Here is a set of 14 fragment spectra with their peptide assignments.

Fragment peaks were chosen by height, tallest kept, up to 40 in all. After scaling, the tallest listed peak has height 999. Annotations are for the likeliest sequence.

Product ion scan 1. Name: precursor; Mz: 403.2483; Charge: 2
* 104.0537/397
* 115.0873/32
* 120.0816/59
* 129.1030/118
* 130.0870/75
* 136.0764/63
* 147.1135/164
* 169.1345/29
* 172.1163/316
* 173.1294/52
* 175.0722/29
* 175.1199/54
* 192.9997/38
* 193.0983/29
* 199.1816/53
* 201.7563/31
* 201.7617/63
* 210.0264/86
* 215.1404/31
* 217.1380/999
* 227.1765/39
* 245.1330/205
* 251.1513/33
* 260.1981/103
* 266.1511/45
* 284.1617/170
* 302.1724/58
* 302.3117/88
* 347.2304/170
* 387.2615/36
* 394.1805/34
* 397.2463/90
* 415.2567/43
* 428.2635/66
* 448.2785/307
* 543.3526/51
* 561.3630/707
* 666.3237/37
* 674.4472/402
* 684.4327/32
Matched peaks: y1 147.1135 | y2 260.1981 | y3 347.2304 | y4 448.2785 | y5 561.3630 | y6 674.4472 | b2 245.1330 | y1-18 129.1030 | y1-17 130.0870 | y5-18 543.3526 | a2 217.1380 | LI-28 internal 199.1816 | IT internal 215.1404 | LI internal 227.1765 | ITS-18 internal 284.1617 | ITS internal 302.1724 | LITS internal 415.2567 | immonium M 104.0537
Sequence: MLITSIK, secure, 99%
Mods: none
Intensity explained: 75%

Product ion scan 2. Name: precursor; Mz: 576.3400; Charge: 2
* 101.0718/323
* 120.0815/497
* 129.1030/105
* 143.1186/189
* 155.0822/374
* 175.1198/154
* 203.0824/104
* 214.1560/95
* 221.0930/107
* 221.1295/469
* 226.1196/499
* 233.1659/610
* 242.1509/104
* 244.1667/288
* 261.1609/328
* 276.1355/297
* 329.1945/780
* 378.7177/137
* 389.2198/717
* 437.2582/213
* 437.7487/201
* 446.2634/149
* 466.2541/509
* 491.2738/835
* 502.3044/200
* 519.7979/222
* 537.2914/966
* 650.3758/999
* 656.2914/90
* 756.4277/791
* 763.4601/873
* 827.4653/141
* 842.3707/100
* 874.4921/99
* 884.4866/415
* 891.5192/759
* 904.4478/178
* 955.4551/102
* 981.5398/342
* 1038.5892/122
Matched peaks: y1 175.1198 | y3 329.1945 | y4 466.2541 | y5 537.2914 | y6 650.3758 | y7 763.4601 | y8 891.5192 | y8^2+ 446.2634 | y9 1038.5892 | y9^2+ 519.7979 | b2 261.1609 | b3 389.2198 | b4 502.3044 | y8-17 874.4921 | y8-17^2+ 437.7487 | a2 233.1659 | PG internal 155.0822 | QL-28 internal 214.1560 | QL internal 242.1509 | FQ internal 276.1355 | immonium Q 101.0718 | immonium F 120.0815
Sequence: IFQLLAHPGR, secure, 99%
Mods: none
Intensity explained: 65%

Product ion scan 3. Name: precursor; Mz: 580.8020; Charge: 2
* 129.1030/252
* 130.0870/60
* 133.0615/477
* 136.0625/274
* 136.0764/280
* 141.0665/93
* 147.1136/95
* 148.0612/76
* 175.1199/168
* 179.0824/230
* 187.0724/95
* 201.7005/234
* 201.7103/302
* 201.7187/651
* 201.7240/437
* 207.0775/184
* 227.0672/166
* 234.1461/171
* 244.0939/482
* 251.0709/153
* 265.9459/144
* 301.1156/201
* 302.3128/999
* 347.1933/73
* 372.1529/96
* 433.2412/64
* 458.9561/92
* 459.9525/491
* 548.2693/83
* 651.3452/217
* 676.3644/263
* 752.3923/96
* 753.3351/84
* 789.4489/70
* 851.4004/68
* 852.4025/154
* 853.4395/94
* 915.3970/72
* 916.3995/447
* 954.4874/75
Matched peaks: y1 147.1136 | y2 234.1461 | y4 433.2412 | y5 548.2693 | y6 676.3644 | y7 789.4489 | b2 187.0724 | b3 301.1156 | b4 372.1529 | y1-18 129.1030 | y1-17 130.0870
Sequence: GENALKDAQSK, probable, 90%
Mods: none
Intensity explained: 17%

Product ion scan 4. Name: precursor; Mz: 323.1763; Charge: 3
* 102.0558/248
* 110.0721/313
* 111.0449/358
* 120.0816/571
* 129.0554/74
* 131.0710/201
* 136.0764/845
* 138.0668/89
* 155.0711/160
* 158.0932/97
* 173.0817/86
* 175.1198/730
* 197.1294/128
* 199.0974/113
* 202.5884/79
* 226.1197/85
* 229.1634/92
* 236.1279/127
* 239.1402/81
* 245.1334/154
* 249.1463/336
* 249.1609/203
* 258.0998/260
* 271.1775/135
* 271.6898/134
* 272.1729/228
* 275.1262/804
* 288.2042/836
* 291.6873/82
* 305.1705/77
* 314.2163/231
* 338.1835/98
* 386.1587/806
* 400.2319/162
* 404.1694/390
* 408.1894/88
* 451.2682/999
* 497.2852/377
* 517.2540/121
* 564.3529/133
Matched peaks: y1 175.1198 | y2 288.2042 | y3 451.2682 | y4 564.3529 | b2 275.1262 | b2^2+ 138.0668 | b3 404.1694 | b3^2+ 202.5884 | b4 517.2540 | y1-17 158.0932 | y2-17 271.1775 | b3-18 386.1587 | immonium E 102.0558 | immonium H 110.0721 | immonium Y 136.0764
Sequence: HHELYLR, secure, 99%
Mods: none
Intensity explained: 60%

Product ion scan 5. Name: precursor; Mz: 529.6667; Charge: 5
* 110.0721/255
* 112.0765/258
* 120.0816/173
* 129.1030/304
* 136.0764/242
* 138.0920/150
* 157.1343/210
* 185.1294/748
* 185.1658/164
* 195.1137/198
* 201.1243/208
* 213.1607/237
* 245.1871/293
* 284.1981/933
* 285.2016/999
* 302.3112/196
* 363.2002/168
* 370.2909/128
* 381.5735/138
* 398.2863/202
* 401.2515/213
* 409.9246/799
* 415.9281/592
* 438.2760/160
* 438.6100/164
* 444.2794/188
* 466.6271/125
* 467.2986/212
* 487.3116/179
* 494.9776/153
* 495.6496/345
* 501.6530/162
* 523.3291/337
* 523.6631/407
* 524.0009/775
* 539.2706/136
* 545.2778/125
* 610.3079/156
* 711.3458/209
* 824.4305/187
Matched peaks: y3 363.2002 | y6 711.3458 | y7 824.4305 | y10^2+ 545.2778 | b5 539.2706 | b6 610.3079 | immonium H 110.0721 | immonium Y 136.0764
Sequence: NRPGNALEKEVESMGAHLNAYSTR, probable, 90%
Mods: none
Intensity explained: 12%

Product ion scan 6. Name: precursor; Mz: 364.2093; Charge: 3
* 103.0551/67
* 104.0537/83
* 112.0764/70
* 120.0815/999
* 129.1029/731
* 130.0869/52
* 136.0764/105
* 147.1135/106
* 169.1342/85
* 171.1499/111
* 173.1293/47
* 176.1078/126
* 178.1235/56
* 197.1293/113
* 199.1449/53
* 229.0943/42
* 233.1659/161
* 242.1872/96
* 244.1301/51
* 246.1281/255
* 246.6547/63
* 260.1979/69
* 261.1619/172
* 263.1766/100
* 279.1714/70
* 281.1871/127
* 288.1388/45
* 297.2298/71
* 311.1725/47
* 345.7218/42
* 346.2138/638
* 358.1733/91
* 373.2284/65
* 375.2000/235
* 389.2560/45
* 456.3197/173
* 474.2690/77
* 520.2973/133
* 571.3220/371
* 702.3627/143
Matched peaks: y1 147.1135 | y3 375.2000 | y4 474.2690 | y5 571.3220 | y6 702.3627 | b2 261.1619 | b3 389.2560 | b4 520.2973 | y1-18 129.1029 | y1-17 130.0869 | y2-17 244.1301 | y3-17 358.1733 | a2 233.1659 | PV-28 internal 169.1342 | PV internal 197.1293 | NN internal 229.0943 | LK internal 242.1872 | PVN internal 311.1725 | LKM internal 373.2284 | immonium M 104.0537 | immonium F 120.0815
Sequence: FLKMPVNNK, secure, 99%
Mods: none
Intensity explained: 63%

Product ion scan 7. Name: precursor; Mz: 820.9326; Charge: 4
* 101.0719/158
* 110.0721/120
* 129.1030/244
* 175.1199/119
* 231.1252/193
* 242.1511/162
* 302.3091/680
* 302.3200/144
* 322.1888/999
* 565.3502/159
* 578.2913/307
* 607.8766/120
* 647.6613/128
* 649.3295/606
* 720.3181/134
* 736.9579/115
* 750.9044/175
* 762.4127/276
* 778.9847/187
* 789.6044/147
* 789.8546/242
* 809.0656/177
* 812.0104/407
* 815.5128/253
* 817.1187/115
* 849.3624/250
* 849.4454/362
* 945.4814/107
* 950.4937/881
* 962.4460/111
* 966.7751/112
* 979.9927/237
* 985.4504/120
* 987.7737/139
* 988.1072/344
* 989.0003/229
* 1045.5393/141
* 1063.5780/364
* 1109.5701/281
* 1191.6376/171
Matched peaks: y1 175.1199 | y5 578.2913 | y6 649.3295 | y7 762.4127 | y8 849.4454 | y9 950.4937 | y10 1063.5780 | y11 1191.6376 | b13^2+ 750.9044 | b17^2+ 945.4814 | b18^2+ 989.0003 | b19^2+ 1045.5393 | b20^2+ 1109.5701 | b18-18^2+ 979.9927 | LQ internal 242.1511 | immonium Q 101.0719 | immonium H 110.0721
Sequence: RLDKFAAEHTIFASNTSSLQITSLANSTTR, probable, 90%
Mods: none
Intensity explained: 46%

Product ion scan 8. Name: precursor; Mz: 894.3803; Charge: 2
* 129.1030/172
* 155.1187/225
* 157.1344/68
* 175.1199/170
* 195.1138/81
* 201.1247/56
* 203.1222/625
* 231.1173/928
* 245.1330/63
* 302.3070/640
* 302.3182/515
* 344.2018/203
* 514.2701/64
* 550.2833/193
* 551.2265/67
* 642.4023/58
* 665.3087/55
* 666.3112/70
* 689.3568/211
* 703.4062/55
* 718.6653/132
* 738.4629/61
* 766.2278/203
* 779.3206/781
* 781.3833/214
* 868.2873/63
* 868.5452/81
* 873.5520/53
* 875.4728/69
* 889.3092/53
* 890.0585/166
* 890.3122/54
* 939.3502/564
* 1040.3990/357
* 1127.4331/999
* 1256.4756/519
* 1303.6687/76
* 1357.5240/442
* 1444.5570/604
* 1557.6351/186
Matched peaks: y1 175.1199 | y4 551.2265 | y6 779.3206 | y7 939.3502 | y8 1040.3990 | y9 1127.4331 | y10 1256.4756 | y11 1357.5240 | y12 1444.5570 | y13 1557.6351 | b2 231.1173 | b3 344.2018 | b5-18 514.2701 | a2 203.1222 | LS internal 201.1247 | ML internal 245.1330
Sequence: VMLSTESTC[Carbamidomethyl]PMC[Carbamidomethyl]SER, secure, 99%
Mods: carbamidomethylation on C9 and carbamidomethylation on C12
Intensity explained: 65%

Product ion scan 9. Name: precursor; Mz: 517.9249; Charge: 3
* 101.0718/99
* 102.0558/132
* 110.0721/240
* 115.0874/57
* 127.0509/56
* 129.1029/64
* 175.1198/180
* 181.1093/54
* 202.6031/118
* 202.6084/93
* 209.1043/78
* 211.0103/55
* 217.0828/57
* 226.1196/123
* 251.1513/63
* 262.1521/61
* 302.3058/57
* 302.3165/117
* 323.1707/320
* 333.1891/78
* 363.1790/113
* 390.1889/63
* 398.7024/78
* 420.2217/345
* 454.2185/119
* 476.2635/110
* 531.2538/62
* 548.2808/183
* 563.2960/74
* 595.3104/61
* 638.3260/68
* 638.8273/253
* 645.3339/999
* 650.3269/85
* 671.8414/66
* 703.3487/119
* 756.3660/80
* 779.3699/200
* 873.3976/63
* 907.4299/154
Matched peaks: y1 175.1198 | y4 548.2808 | y5 645.3339 | y5^2+ 323.1707 | y4-17 531.2538 | y12-18^2+ 703.3487 | a1 101.0718 | immonium E 102.0558
Sequence: QADTTQYVPMLER, probable, 90%
Mods: none
Intensity explained: 39%

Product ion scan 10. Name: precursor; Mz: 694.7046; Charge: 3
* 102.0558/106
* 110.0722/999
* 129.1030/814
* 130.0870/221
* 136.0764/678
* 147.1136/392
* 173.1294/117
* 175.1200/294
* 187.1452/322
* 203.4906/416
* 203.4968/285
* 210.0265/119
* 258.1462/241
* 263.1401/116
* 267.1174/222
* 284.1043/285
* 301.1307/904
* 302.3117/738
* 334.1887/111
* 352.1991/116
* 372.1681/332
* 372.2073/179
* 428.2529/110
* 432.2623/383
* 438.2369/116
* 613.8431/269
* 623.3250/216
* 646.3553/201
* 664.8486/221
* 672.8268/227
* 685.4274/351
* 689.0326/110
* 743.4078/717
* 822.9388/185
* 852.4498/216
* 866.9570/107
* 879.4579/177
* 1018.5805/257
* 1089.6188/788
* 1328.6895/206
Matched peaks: y1 147.1136 | y3 438.2369 | y7 852.4498 | y11 1328.6895 | y11^2+ 664.8486 | y16^3+ 623.3250 | b3 352.1991 | b15^2+ 822.9388 | y1-18 129.1030 | y1-17 130.0870 | y2-17 258.1462 | b3-18 334.1887 | a2 187.1452 | prec-17^3+ 689.0326 | immonium E 102.0558 | immonium H 110.0722 | immonium Y 136.0764
Sequence: LTHSTTLPLEHSIDVYQK, probable, 90%
Mods: none
Intensity explained: 41%

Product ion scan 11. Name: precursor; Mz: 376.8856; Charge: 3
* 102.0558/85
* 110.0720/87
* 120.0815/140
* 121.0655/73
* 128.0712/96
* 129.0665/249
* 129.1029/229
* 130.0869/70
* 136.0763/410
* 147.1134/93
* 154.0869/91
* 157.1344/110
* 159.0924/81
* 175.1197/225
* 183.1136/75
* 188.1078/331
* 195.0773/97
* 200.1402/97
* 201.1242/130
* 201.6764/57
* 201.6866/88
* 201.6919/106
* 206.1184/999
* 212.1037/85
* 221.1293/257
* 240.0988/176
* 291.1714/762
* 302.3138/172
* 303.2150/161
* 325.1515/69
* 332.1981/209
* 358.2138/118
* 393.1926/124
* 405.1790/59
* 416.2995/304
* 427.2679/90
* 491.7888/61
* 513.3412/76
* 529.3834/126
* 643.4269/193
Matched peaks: y1 175.1197 | y2 303.2150 | y3 416.2995 | y4 529.3834 | y5 643.4269 | y3-17^2+ 200.1402 | y7-18^2+ 427.2679 | y8-17^2+ 491.7888 | b2-18 240.0988 | a1 102.0558
Sequence: EQEVNILKR, secure, 99%
Mods: none
Intensity explained: 22%

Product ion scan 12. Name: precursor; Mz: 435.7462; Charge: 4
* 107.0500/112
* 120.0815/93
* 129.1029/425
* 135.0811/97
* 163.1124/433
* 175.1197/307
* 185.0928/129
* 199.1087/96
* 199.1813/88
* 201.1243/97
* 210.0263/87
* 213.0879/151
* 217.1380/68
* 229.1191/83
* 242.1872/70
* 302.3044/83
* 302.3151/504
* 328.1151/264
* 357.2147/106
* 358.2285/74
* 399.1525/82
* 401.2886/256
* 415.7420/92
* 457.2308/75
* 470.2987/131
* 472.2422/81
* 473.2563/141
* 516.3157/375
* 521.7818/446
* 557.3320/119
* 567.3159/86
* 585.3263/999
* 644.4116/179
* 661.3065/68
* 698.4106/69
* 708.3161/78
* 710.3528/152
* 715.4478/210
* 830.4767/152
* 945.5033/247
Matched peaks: y1 175.1197 | y3 401.2886 | y4 516.3157 | y5 644.4116 | y6 715.4478 | y6^2+ 358.2285 | y7 830.4767 | y7^2+ 415.7420 | y8 945.5033 | y8^2+ 473.2563 | y9^2+ 521.7818 | b2 242.1872 | b3 357.2147 | b4 470.2987 | b5 585.3263 | b6 698.4106 | b5-18 567.3159 | a5 557.3320 | PD-28 internal 185.0928 | LD-28 internal 201.1243 | PD internal 213.0879 | LD internal 229.1191 | PDD internal 328.1151 | PDDA internal 399.1525 | LDLD internal 457.2308
Sequence: KLDLDIPDDAKDLIR, secure, 99%
Mods: none
Intensity explained: 67%

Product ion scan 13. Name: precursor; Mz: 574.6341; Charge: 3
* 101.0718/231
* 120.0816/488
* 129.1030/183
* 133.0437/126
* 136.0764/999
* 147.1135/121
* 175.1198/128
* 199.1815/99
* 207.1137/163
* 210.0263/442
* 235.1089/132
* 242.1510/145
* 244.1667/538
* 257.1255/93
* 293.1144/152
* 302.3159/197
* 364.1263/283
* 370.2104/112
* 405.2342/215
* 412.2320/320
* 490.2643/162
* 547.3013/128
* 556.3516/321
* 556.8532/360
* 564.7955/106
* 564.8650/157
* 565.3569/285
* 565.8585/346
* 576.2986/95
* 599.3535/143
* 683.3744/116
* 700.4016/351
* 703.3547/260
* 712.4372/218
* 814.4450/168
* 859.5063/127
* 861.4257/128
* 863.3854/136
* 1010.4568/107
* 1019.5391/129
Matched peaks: y1 147.1135 | y2 244.1667 | y5 599.3535 | y6 712.4372 | y7 859.5063 | y8 1019.5391 | b4 412.2320 | b6 703.3547 | b7 863.3854 | b8 1010.4568 | y1-18 129.1030 | LQQ internal 370.2104 | immonium Q 101.0718 | immonium F 120.0816 | immonium C(cam) 133.0437 | immonium Y 136.0764
Sequence: RTPGYQC[Carbamidomethyl]FLQQVPK, secure, 99%
Mods: carbamidomethylation on C7
Intensity explained: 47%

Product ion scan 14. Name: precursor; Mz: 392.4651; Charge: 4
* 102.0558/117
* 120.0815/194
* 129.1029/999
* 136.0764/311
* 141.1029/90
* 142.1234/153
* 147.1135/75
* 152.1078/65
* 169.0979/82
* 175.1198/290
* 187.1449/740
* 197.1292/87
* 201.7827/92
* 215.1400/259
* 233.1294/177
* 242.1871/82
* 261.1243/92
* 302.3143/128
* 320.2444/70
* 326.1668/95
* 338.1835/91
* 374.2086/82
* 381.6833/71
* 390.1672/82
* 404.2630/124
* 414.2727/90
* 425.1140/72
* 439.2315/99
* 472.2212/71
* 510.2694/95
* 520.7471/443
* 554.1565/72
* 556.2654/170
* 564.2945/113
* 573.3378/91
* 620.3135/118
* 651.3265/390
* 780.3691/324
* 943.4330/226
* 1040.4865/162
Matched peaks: y1 175.1198 | y3 404.2630 | y4 564.2945 | y5 651.3265 | y5^2+ 326.1668 | y6 780.3691 | y7 943.4330 | y7^2+ 472.2212 | y8 1040.4865 | y8^2+ 520.7471 | y9^2+ 556.2654 | y10^2+ 620.3135 | b2 215.1400 | y6-18^2+ 381.6833 | b2-18 197.1292 | a2 187.1449 | AP-28 internal 141.1029 | AP internal 169.0979 | PY-28 internal 233.1294 | LK internal 242.1871 | PY internal 261.1243 | PYE internal 390.1672 | TLKA internal 414.2727 | immonium E 102.0558 | immonium Y 136.0764
Sequence: LTLKAPYESC[Carbamidomethyl]TKR, secure, 99%
Mods: carbamidomethylation on C10
Intensity explained: 67%

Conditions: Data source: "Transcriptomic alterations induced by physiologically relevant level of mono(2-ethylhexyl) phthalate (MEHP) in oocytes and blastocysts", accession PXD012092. Sample origin: Bos taurus. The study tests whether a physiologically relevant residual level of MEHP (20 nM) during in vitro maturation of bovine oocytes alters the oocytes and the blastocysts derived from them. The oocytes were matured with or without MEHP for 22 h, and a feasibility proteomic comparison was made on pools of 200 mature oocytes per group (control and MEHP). Sample conditions: material: in vitro matured oocytes (pool of 200). Digestion: trypsin. Analysis was carried out on Q Exactive.